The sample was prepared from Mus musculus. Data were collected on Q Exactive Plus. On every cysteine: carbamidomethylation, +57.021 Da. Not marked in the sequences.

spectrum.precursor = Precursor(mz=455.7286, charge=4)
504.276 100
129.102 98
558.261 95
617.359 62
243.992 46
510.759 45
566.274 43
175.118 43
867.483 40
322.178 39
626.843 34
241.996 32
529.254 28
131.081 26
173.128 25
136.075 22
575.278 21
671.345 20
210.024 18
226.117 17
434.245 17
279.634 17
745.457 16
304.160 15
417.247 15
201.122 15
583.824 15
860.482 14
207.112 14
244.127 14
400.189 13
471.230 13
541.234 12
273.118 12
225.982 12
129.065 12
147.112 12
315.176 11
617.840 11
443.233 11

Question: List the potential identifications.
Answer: SARQDLECDKISLER (prob. 0.99)

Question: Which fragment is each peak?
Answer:
m/z 504.28: y4
m/z 558.26: b5
m/z 617.36: y5
m/z 510.76: y8^2+
m/z 566.27: y9-H2O^2+
m/z 175.12: y1
m/z 131.08: a2
m/z 173.13: int. IS-CO
m/z 575.28: y9^2+
m/z 671.35: b6
m/z 279.63: b5^2+
m/z 745.46: y6
m/z 304.16: y2
m/z 417.25: y3
m/z 201.12: int. IS
m/z 860.48: y7
m/z 244.13: y4-NH3^2+
m/z 400.19: int. RQD
m/z 471.23: int. ARQD
m/z 541.23: b5-NH3
m/z 315.18: b3
m/z 443.23: b4

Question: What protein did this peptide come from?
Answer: Cingulin (Cgn, P59242), residues 999 to 1013.

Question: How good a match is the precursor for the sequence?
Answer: The theoretical value, m/z 455.7296, yields a relative error of -2.3 ppm.

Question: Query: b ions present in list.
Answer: b3, b4, b5 and b6.

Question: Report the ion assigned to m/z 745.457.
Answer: At m/z 745.457 the ion is y6, which denotes the last 6 residues (KISLER), charge 1+.